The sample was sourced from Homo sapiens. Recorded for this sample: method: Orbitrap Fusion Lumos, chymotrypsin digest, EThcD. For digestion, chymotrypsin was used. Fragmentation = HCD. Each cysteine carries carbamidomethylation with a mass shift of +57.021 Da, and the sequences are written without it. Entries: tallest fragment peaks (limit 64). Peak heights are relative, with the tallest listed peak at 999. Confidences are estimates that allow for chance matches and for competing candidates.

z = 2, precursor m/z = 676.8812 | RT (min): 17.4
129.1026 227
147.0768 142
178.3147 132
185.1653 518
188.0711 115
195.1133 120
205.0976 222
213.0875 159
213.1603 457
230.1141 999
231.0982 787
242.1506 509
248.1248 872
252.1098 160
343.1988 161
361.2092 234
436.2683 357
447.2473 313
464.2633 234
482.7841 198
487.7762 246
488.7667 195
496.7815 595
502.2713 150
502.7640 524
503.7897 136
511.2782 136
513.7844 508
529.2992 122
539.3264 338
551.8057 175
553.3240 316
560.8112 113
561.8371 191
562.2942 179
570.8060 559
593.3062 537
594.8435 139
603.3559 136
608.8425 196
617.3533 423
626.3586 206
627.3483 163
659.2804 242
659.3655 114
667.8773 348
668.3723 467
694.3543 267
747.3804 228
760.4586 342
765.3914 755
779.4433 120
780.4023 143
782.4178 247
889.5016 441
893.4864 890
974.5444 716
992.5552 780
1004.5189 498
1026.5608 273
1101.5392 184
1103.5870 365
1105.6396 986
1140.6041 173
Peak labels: 248.1248 (y2 +QT); 361.2092 (y3 +I); 760.4586 (y7); 889.5016 (y8 +E); 1026.5608 (y9 +H); 513.7844 (y9++); 1140.6041 (y10 +N); 570.8060 (y10++); 627.3483 (y11++ +L); 213.1603 (b2 +VL); 464.2633 (b4 +NH); 593.3062 (b5 +E); 694.3543 (b6 +T); 765.3914 (b7 +A); 893.4864 (b8 +K); 447.2473 (b8++); 992.5552 (b9 +V); 496.7815 (b9++); 1105.6396 (b10 +I); 553.3240 (b10++); 617.3533 (b11++ +Q); 230.1141 (y2-H2O); 231.0982 (y2-NH3); 343.1988 (y3-H2O); 562.2942 (y10-NH3++); 747.3804 (b7-H2O); 974.5444 (b9-H2O); 487.7762 (b9-H2O++); 608.8425 (b11-NH3++); 185.1653 (a2); 436.2683 (a4); 667.8773 (precursor-H2O++); 668.3723 (precursor-NH3++); 242.1506 (internal-IQ); 252.1098 (internal-NH)
Matches: {"VLNHETAKVIQT": 0.99}
Modified residues: none | Formula: C59H101N17O19 | Calculated mass: 1351.7460 Da | Precursor error: +1.4 ppm | Matched intensity: 73% | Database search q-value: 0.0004 | Source protein: Cholesteryl ester transfer protein (CETP, P11597) | Protein positions: 39-50 | Protein's organism: Homo sapiens | Measured neutral mass: 1351.748 Da | Stretches of unproven order: none